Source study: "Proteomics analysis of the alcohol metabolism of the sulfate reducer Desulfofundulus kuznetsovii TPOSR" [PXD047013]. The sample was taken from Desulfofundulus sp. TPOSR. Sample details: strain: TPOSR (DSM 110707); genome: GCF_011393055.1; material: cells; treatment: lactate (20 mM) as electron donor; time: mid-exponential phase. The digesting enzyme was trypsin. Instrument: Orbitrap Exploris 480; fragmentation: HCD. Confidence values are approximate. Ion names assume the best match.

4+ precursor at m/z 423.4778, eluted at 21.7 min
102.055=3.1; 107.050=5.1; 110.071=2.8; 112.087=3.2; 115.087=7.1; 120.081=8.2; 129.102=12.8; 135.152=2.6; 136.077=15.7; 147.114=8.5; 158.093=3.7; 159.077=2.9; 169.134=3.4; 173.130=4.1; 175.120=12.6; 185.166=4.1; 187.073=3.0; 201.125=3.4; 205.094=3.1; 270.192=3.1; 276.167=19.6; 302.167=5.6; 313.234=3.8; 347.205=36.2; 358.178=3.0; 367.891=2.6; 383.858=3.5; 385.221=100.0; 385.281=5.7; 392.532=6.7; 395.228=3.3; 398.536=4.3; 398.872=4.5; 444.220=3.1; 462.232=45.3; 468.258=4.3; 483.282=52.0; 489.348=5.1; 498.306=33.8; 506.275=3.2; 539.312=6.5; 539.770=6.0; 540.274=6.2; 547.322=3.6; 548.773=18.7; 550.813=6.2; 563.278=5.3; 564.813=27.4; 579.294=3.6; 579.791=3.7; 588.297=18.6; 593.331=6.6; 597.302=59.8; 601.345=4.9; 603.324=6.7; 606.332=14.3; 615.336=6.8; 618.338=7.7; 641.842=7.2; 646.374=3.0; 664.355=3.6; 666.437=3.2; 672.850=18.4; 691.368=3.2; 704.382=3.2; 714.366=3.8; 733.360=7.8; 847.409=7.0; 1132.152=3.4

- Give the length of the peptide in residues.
  It contains 14 residues.

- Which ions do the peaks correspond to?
  175.12,y1
276.17,y2
347.21,y3
462.23,y4
563.28,y5
548.77,y9^2+
597.30,y10^2+
398.54,y10^3+
270.19,b2
385.22,b3
498.31,b4
483.28,b8^2+
564.81,b9^2+
615.34,b10^2+
672.85,b11^2+
158.09,y1-17
444.22,y4-18
539.77,y9-18^2+
588.30,y10-18^2+
606.33,b10-18^2+
159.08,internal-DA-28
187.07,internal-DA
468.26,internal-PVRD
112.09,Imm-R-17
136.08,Imm-Y
398.87,y10^3+ isotope
540.27,y9-18^2+ isotope

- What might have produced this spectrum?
  1. RLDLPVRDYTDATR, probability 99%

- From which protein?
  Chemotaxis protein CheW (SAMN02745219_00455, A0A1M6BNE9, Desulfofundulus thermosubterraneus), residues 62 to 75.

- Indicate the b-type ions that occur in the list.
  b2, b3, b4, b8, b9, b10 and b11.

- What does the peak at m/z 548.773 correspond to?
  For m/z 548.773, the assignment is y9^2+: the last 9 residues (VRDYTDATR), charge 2+.